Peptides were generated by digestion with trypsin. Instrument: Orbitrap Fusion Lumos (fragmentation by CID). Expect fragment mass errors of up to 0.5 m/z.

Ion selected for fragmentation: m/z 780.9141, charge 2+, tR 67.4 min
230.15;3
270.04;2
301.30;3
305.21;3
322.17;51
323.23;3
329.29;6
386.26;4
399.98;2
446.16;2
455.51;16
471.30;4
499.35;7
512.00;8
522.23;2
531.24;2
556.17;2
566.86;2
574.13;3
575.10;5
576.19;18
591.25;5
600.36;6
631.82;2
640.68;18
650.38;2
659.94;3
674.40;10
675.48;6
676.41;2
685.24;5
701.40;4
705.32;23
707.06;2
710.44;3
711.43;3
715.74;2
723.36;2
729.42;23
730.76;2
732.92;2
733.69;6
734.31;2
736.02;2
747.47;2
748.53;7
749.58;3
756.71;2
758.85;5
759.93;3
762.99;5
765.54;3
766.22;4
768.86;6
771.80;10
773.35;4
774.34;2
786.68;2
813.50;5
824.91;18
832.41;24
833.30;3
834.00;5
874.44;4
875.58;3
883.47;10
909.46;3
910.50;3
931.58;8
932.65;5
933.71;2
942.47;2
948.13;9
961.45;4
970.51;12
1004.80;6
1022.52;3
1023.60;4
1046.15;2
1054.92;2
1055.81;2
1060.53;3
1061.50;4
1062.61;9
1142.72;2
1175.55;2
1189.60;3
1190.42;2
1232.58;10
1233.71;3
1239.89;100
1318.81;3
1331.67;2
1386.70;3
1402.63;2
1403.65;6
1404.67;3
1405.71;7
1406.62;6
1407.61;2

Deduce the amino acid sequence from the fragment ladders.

The precursor sits at m/z 780.9141 with charge 2+, so the neutral mass is 1559.814 Da.

From a start of water plus a proton (19.018), the y ions read from the C-terminal end:
y2 322.17: +303.15 = tentatively F + R, or M(+15.99) + R, order unknown
y? 591.25: +269.08 = tentatively L/I + R, order unknown
y? 832.41: +241.16 = tentatively L/I + Q, order unknown
y? 961.45: +129.04 = E
y? 1062.61: +101.16 = T
y? 1175.55: +112.94 = L/I
y? 1232.58: +57.03 = G
Gap from the last y ion to MH+: 328.24 = V with the terminal +229.16

b series, reading in from the N-terminus, initial value a proton (1.007):
b1 329.29: +328.28 = V with the terminal +229.16
b2 386.26: +56.97 = G
b3 499.35: +113.09 = L/I
b4 600.36: +101.01 = T
b5 729.42: +129.06 = E
b7 883.47: +154.05 = tentatively G + P, order unknown
b8 970.51: +87.04 = S
b? 1386.70: +416.19 = residues left unassigned
Subtracting water and the last b ion from MH+: 156.11 = R

b 1386.70 plus y 322.17 differs from the neutral mass plus two protons by 147.04 = F

What the steps support is [TMT6plex]-VGLTE<154.05>S<269.08>FR; they leave the rest open. Read L as L or I.

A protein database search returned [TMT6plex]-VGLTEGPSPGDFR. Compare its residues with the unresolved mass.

GP weighs 154.074, for the gap of 154.05.
PGD weighs 269.101, for the gap of 269.08.
Calculated mass 1559.815 Da; observed 1559.814 Da.

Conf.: confident, 99%
Fragment annotation: 301.30 a1; 305.21 y2-NH3; 322.17 y2; 329.29 b1; 386.26 b2; 471.30 a3; 499.35 b3; 591.25 y5; 600.36 b4; 701.40 a5; 711.43 b5-H2O; 729.42 b5; 771.80 prec-H2O²⁺; 832.41 y8; 833.30 y8 M+1; 883.47 b7; 961.45 y9; 970.51 b8; 1062.61 y10; 1175.55 y11; 1232.58 y12; 1233.71 y12 M+1; 1386.70 b12